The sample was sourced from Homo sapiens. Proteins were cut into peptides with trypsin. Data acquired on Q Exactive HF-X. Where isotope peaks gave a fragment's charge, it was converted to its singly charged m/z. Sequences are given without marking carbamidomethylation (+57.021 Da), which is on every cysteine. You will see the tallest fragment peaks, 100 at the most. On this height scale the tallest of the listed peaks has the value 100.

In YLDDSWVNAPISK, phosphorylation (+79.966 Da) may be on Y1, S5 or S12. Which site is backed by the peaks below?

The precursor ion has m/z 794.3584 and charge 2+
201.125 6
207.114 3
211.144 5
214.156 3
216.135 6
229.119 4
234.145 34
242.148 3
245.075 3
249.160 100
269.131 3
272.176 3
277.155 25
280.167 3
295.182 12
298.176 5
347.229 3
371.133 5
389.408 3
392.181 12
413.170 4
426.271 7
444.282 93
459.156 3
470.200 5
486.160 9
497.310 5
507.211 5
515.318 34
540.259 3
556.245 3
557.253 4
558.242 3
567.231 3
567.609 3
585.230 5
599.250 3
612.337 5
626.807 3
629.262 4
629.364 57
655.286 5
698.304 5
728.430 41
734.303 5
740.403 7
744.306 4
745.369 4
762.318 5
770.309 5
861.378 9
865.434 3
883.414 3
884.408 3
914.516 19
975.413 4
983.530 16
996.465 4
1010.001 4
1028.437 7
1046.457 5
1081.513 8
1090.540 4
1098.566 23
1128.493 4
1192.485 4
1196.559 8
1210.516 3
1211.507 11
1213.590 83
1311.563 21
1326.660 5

Answer: S5 (YLDDS[Phospho]WVNAPISK). The signal assigned to b2 at 277.155, b3 at 392.181 and y11 at 1311.563 is compatible with S5 and not with Y1. A modification at S5 accounts for y4 at 444.282, y6 at 629.364 and y7 at 728.430, whereas one at S12 does not.

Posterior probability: 99%
Labelled peaks: int. IS (201.125) | int. PI (211.144) | y2-H2O (216.135) | int. LD (229.119) | y2 (234.145) | a2 (249.160) | b2 (277.155) | int. PIS-H2O (280.167) | int. PIS (298.176) | y3 (347.229) | b3 (392.181) | y4-H2O (426.271) | y4 (444.282) | y5-H2O (497.310) | b4 (507.211) | y5 (515.318) | y6-NH3 (612.337) | y6 (629.364) | y7 (728.430) | precursor-H3PO4^2 (745.369) | b6-H3PO4 (762.318) | b7-H3PO4 (861.378) | y8 (914.516) | b8-H3PO4 (975.413) | y9-H3PO4 (983.530) | b9-H3PO4 (1046.457) | y9 (1081.513) | y10-H3PO4 (1098.566) | y11-H3PO4 (1213.590) | y11 (1311.563) | y12-H3PO4 (1326.660)